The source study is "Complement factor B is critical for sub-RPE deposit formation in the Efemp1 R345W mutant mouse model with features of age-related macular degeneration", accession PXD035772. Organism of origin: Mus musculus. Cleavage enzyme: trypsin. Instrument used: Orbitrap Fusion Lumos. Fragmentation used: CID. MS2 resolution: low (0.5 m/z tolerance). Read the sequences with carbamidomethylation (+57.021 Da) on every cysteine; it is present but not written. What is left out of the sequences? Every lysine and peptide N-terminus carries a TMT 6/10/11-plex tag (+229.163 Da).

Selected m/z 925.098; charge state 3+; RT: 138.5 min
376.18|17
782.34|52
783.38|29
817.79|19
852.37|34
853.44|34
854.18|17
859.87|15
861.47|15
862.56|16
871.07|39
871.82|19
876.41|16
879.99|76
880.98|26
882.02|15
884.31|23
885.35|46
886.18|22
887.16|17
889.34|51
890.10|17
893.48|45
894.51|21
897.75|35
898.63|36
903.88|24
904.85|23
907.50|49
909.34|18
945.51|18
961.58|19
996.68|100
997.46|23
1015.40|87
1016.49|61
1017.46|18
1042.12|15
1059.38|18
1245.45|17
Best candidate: FQM[Oxidation]SLYPDATEGENYGDM[Oxidation]SK
Match probability: 90%
Elemental formula: C114[13C]8H183N25[15N]2O42S2; Matched intensity: 43%; Source protein: Intermembrane lipid transfer protein VPS13C (Vps13c, Q8BX70); Observed mass: 2772.272 Da
Marked peaks:
376.18|17 <y1>
782.34|52 <y5>
783.38|29 <y5 M+1>
817.79|19 <n/a>
852.37|34 <b5>
853.44|34 <n/a>
854.18|17 <n/a>
859.87|15 <n/a>
861.47|15 <n/a>
862.56|16 <n/a>
871.07|39 <n/a>
871.82|19 <n/a>
876.41|16 <n/a>
879.99|76 <y14++>
880.98|26 <n/a>
882.02|15 <n/a>
884.31|23 <n/a>
885.35|46 <n/a>
886.18|22 <n/a>
887.16|17 <n/a>
889.34|51 <n/a>
890.10|17 <n/a>
893.48|45 <n/a>
894.51|21 <n/a>
897.75|35 <n/a>
898.63|36 <n/a>
903.88|24 <n/a>
904.85|23 <n/a>
907.50|49 <n/a>
909.34|18 <n/a>
945.51|18 <y6>
961.58|19 <y15++>
996.68|100 <b15++>
997.46|23 <n/a>
1015.40|87 <b6>
1016.49|61 <b6 M+1>
1017.46|18 <n/a>
1042.12|15 <n/a>
1059.38|18 <y7>
1245.45|17 <y9>